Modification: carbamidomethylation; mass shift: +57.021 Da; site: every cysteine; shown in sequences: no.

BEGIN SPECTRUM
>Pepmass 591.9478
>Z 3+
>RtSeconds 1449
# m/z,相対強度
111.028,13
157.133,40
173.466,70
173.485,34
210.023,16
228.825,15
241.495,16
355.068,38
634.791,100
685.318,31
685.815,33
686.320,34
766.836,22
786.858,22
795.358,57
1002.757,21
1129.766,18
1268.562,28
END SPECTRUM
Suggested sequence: ALGYTPEEEHAENVSK
Confidence in the match: 90%
Alternatives: none
Mods: none | Theoretical neutral mass: 1772.8217 Da | Error: -0.1 ppm | Backbone bonds with an ion: 4 of 15 | Protein: Ribosome assembly factor mrt4 (mrt4, B6K4B2) | Protein's organism: Schizosaccharomyces japonicus
Identified fragments:
157.133: a2
634.791: y11++
685.318: y12++
685.815: y12++ iso1
686.320: y12++ iso2
766.836: y13++
786.858: y14-NH3++
795.358: y14++
1268.562: y11

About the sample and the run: Species sampled: Schizosaccharomyces japonicus. Sample conditions: material: vegetative cells; genotype: Pab2-TurboID fusion; treatment: bait: Pab2-TurboID proximity labeling; extract: streptavidin enrichment of biotinylated proteins. Proteins were digested with trypsin. Measured on Orbitrap Fusion (HCD).